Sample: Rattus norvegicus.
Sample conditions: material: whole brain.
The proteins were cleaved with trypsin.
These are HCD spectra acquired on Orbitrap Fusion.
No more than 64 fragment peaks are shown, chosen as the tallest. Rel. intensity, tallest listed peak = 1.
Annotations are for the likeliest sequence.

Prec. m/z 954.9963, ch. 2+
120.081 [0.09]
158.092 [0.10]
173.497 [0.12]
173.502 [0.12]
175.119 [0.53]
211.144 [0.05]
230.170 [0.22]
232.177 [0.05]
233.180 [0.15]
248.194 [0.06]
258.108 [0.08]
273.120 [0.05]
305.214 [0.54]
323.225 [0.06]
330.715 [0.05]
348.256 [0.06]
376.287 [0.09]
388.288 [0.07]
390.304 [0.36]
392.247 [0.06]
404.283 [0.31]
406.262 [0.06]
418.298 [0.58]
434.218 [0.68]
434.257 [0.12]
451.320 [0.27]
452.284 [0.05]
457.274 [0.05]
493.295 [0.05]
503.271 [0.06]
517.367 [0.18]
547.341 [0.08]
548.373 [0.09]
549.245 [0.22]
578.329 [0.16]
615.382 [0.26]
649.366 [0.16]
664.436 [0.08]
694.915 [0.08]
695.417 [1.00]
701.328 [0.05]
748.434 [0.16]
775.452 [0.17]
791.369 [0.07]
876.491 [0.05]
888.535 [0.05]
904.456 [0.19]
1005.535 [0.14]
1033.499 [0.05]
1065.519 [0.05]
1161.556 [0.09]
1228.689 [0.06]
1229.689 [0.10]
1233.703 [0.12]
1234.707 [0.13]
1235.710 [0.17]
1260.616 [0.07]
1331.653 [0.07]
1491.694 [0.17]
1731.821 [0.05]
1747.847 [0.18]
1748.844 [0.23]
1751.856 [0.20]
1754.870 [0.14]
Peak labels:
y1: 175.119
y3: 434.218
y4: 549.245
y6: 791.369
y7: 904.456
y8: 1033.499
y9: 1161.556
y10: 1260.616
y11: 1331.653
y12: 1491.694
b1: 418.298
b2: 578.329
b3: 649.366
b4: 748.434
b5: 876.491
b6: 1005.535
y1-NH3: 158.092
a1: 390.304
tag ion: 305.214
Potential peptides: {"(+304.21)-IC(+57.02)AVQEIIEDC(+57.02)VR": "99%"}
PTMs: a TMTpro tag on the N-terminus, carbamidomethylation on C2 and carbamidomethylation on C11
Formula: C74[13C]7H138N20[15N]2O26S2
Mass error: +0.6 ppm
Share of listed intensity explained: 43%
Cleavages seen: 10 of 12
Taxon: Rattus norvegicus